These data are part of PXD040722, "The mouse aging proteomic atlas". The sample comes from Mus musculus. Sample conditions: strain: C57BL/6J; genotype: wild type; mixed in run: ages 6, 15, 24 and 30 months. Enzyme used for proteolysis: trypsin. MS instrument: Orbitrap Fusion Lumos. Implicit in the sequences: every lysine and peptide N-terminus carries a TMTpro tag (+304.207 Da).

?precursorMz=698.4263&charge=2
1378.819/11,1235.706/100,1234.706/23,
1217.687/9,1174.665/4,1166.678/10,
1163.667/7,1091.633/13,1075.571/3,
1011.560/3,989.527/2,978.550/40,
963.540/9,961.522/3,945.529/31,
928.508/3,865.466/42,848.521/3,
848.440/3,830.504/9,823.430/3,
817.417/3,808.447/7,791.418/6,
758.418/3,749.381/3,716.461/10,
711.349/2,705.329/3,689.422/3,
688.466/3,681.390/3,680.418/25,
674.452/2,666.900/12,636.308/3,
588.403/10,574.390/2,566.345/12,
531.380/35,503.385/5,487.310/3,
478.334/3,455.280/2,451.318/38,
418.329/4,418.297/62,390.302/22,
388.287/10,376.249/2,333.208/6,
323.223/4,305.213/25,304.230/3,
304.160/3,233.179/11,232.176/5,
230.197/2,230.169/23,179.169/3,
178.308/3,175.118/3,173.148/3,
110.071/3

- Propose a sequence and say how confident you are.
  LIGQNDK, 99%

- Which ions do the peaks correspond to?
  cleaved tag at 305.213, a1+ at 390.302, b1+ at 418.297, y1+ at 451.318, a2+ at 503.385, b2+ at 531.380, y2+ at 566.345, b3+ at 588.403, a4+ at 688.466, precursor-H2O++ at 689.422, b4+ at 716.461, y4-NH3+ at 791.418, y4+ at 808.447, b5+ at 830.504, y5-NH3+ at 848.440, y5+ at 865.466, b6-NH3+ at 928.508, b6+ at 945.529, y6-NH3+ at 961.522, y6+ at 978.550

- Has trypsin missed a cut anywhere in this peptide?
  Zero.